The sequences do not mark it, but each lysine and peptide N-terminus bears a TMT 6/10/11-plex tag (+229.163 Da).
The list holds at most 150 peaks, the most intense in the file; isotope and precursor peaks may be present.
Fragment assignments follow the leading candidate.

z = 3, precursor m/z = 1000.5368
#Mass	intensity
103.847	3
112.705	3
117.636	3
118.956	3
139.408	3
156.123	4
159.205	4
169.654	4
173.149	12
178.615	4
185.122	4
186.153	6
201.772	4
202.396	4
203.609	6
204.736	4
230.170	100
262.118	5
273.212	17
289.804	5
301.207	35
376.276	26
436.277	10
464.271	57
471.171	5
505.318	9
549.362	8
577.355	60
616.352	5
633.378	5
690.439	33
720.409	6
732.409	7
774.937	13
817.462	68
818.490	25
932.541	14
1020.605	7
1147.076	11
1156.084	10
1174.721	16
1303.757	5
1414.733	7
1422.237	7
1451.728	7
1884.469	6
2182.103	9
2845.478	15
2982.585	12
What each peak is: 376.276 [y1], 505.318 [y2], 633.378 [y3], 720.409 [y4], 817.462 [y5], 1174.721 [y6], 1303.757 [y7], 774.937 [y10^2], 2182.103 [y15], 301.207 [b1], 464.271 [b2], 577.355 [b3], 690.439 [b4], 818.490 [b5], 932.541 [b6], 1451.728 [b10], 616.352 [y3-NH3], 1147.076 [y16-NH3^2], 273.212 [a1], 436.277 [a2], 549.362 [a3], 262.118 [NF internal], 230.170 [whole tag]
Matches:
* AYLLQNFNEEGSTEKPSQEK | very high
Chemical formula: C124[13C]12H214N29[15N]3O43; Calculated mass: 2998.5856 Da; Error: +1.0 ppm; Precursor neutral mass: 2998.589 Da

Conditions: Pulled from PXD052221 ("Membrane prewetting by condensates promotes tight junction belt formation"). Sample species: Canis lupus familiaris. Experimental condition: strain: MDCK-II. Digestion was done with trypsin. Tandem mass spectra were obtained on Orbitrap Fusion Lumos.